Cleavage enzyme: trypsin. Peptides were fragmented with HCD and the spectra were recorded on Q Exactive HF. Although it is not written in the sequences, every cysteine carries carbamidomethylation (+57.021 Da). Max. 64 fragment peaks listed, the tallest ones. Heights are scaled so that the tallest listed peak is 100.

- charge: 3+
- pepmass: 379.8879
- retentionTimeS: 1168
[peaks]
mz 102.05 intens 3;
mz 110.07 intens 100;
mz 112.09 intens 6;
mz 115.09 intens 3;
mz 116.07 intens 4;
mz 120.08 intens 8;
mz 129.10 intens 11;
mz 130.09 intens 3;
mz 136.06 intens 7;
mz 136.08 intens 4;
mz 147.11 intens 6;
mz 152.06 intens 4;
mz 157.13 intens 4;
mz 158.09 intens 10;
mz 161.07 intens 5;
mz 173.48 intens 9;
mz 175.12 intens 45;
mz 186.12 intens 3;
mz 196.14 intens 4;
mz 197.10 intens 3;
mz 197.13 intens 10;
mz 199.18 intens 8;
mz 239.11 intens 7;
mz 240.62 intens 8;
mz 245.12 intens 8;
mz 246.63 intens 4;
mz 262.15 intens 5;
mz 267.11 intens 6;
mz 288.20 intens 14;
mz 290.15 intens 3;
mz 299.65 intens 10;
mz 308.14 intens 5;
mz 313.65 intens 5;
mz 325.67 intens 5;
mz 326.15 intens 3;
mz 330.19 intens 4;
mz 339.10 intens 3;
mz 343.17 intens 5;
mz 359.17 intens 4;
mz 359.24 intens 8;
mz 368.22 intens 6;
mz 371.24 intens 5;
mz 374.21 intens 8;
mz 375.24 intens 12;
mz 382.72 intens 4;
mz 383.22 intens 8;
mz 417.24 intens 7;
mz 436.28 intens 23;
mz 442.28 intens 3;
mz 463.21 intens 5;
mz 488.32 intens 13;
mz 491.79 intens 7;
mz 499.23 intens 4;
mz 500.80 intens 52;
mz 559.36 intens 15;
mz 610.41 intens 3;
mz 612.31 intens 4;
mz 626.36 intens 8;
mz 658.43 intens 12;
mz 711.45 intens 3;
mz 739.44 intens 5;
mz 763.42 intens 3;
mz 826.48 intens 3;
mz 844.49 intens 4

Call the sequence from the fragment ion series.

The neutral mass is 1136.642 Da for the 3+ precursor at m/z 379.8879.

We read the y series from the C-terminus, starting from water plus a proton (19.018):
y1 175.12: +156.10 = R
y2 262.15: +87.03 = S
y3 375.24: +113.09 = L/I
y4 488.32: +113.08 = L/I
y5 559.36: +71.04 = A
y6 658.43: +99.07 = V
Delta (MH+ - last y): 479.22 = residues left unassigned

Starting from a proton (1.007), the b series reads from the N-terminus:
b2 267.11: +266.10 = maybe E + H; order not shown
b(n) 763.42: +496.31 = residues left unassigned
Going from the last b ion to the whole peptide (MH+ minus water): 356.22 = residues left unassigned

The complement of y 658.43 lies 213.12 from b 267.11: maybe G + R, or N + V; order not shown

Combined: {266.10}{213.12}VALLSR. These steps give only the mass of each gap. Mass does not tell L from I, so L stands for either.

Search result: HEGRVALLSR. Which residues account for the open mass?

HE accounts for the 266.10 gap (calc. 266.102).
GR accounts for the 213.12 gap (calc. 213.123).
The peptide's calculated mass is 1136.641 Da.

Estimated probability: 0.99
Peak annotations: immonium E (102.05), immonium H (110.07), immonium R-NH3 (112.09), y1-NH3 (158.09), y1 (175.12), a2 (239.11), b4²⁺ (240.62), y2-NH3 (245.12), y2 (262.15), b2 (267.11), b6²⁺ (325.67), int(EGR) (343.17), p-NH3³⁺ (374.21), y3 (375.24), y8²⁺ (436.28), b4-NH3 (463.21), y4 (488.32), y9-H2O²⁺ (491.79), y9²⁺ (500.80), y5 (559.36), y6 (658.43), b7 (763.42)